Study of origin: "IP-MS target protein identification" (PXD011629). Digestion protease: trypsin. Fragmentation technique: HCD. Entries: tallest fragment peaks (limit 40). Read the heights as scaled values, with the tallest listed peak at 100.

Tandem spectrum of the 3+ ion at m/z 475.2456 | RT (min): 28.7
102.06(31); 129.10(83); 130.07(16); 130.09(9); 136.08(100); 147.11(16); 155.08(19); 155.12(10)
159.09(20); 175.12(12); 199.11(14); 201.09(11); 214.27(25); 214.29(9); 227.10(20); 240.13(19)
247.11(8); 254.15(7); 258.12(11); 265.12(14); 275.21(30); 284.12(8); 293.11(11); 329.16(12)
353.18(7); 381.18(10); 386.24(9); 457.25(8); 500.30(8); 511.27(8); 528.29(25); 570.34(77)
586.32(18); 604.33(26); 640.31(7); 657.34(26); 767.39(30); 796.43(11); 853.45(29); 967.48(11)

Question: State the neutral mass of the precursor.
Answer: First m/z − 1.00728, then × 3: 1422.715 Da.

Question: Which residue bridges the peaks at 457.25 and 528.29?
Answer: A residue mass of 71.04, that of alanine (A), matches the observed gap of 71.04.

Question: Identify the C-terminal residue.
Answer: Lysine, i.e. K.

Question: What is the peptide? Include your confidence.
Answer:
1. KAAWAEYEAEKK 0.99

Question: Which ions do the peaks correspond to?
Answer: 136.08 (immonium Y) | 129.10 (y1-18) | 102.06 (immonium E) | 275.21 (y2) | 767.39 (y6) | 657.34 (b6) | 604.33 (y5) | 528.29 (b5) | 159.09 (immonium W) | 586.32 (y5-18) | 147.11 (y1) | 265.12 (int EY-28) | 329.16 (int AAW) | 258.12 (int AW) | 201.09 (int AE) | 967.48 (y8) | 293.11 (int EY) | 386.24 (y3-18) | 130.09 (y1-17) | 500.30 (a5) | 511.27 (b5-17) | 457.25 (b4) | 640.31 (b6-17) | 254.15 (b3-17)

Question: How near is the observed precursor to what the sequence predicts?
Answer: Expected m/z 475.2454; deviation +0.4 ppm.

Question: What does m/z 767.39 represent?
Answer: m/z 767.39 corresponds to y6, i.e. the last 6 residues (YEAEKK), charge 1+.